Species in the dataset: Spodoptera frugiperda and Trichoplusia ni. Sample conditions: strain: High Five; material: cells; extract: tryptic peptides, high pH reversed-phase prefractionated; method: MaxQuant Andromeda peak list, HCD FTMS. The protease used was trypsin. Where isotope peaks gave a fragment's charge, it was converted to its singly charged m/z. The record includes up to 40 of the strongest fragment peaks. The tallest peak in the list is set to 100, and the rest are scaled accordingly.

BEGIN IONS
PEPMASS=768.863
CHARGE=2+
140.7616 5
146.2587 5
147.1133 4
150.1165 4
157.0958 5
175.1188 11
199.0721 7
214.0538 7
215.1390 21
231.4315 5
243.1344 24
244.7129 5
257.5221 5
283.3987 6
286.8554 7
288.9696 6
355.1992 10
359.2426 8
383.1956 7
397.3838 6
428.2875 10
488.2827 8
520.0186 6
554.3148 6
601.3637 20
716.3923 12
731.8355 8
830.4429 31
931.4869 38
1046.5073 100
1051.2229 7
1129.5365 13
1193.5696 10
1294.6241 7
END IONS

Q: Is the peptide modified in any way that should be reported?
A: The answer is yes: oxidation on M4.

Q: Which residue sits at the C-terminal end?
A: Arginine, symbol R.

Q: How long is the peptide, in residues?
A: 13 residues long.

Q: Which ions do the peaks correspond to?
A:
* 1046.5073 = y_9
* 931.4869 = y_8
* 830.4429 = y_7
* 243.1344 = b_2
* 215.1390 = a_2
* 601.3637 = y_5
* 716.3923 = y_6
* 175.1188 = y_1
* 1193.5696 = y_10
* 488.2827 = y_4
* 359.2426 = y_3

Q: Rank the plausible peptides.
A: LETM[+15.9949]DTNDLEAIR, high, 99%

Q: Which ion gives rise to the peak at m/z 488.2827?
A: Peak at m/z 488.2827, assigned y_4: the last 4 residues (EAIR), charge 1+.

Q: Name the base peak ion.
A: Assignment for m/z 1046.5073: y_9, i.e. the last 9 residues (DTNDLEAIR), charge 1+.

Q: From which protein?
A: Thioredoxin domain-containing protein 9 (LOC113491665, A0A7E5V8D0, Trichoplusia ni), residues 23 to 35.